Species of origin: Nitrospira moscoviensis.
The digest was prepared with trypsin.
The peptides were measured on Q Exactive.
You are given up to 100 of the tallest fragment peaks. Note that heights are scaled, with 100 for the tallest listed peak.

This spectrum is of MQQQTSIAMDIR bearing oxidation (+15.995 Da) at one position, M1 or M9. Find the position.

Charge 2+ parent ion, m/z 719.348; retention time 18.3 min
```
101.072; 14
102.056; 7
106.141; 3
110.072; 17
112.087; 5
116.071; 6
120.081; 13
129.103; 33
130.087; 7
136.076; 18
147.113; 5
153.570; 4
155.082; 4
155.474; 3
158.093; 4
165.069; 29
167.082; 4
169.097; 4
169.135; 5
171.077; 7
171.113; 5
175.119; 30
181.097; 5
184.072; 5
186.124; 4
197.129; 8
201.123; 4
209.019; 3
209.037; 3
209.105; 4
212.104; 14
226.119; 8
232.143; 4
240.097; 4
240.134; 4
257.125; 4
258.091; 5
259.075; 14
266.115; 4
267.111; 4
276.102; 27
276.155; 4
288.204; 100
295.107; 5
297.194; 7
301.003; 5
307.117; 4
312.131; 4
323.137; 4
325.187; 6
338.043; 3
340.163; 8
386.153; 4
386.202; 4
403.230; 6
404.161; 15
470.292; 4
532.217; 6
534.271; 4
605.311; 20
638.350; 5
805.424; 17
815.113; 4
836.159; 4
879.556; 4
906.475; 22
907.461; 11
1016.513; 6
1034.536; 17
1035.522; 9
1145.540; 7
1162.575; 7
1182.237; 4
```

The ion evidence from b2 at 276.102, y5 at 605.311 and y8 at 906.475 matches a modified M1 and not a modification on M9. It sits on M1: M[Oxidation]QQQTSIAMDIR.

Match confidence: 0.99
Matched peaks: 101.072 Imm-Q | 112.087 Imm-R-NH3 | 158.093 y1-NH3 | 175.119 y1 | 201.123 internal SI | 212.104 b2-CH4SO | 257.125 internal QQ | 258.091 b2-H2O | 259.075 b2-NH3 | 276.102 b2 | 288.204 y2 | 340.163 b3-CH4SO | 386.153 b3-H2O | 386.202 y3-NH3 | 403.230 y3 | 404.161 b3 | 532.217 b4 | 534.271 y4 | 605.311 y5 | 805.424 y7 | 906.475 y8 | 1016.513 y9-H2O | 1034.536 y9